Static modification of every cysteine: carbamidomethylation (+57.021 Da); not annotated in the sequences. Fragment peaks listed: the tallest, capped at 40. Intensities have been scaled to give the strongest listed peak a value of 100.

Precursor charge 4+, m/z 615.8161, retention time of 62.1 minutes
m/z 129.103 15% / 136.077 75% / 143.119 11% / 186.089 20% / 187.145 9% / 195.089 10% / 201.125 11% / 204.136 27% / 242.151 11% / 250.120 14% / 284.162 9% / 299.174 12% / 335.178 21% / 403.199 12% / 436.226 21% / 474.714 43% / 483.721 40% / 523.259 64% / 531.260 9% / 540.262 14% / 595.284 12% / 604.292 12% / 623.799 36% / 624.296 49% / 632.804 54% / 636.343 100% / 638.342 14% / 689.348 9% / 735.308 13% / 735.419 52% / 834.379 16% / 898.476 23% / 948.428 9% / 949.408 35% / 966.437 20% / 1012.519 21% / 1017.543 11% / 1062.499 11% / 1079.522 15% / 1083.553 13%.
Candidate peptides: {"QQAEHSAVDIQGLANYVISTMGK": "99%"}
Mods: none | Calculated monoisotopic mass: 2459.2115 Da | Share of listed intensity explained: 91% | From protein: T-complex protein 11-like protein 2 (TCP11L2, Q8N4U5)
Fragment ions:
129.103	y(1)-H2O
136.077	Y immonium
186.089	int(QG)
201.125	int(IS)
204.136	y(2)
242.151	int(IQ)
299.174	int(IQG)
335.178	y(3)
436.226	y(4)
474.714	b(9)-H2O++
483.721	b(9)++
523.259	y(5)
531.260	b(10)-H2O++
540.262	b(10)++
595.284	b(11)-H2O++
604.292	b(11)++
623.799	b(12)-H2O++
624.296	b(12)-NH3++
632.804	b(12)++
636.343	y(6)
689.348	b(13)++
735.308	b(7)-NH3
735.419	y(7)
834.379	b(8)-NH3
898.476	y(8)
948.428	b(9)-H2O
949.408	b(9)-NH3
966.437	b(9)
1012.519	y(9)
1062.499	b(10)-NH3
1079.522	b(10)
1083.553	y(10)

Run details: The sample is from Homo sapiens. Digested with trypsin. Note that fragmentation was by HCD.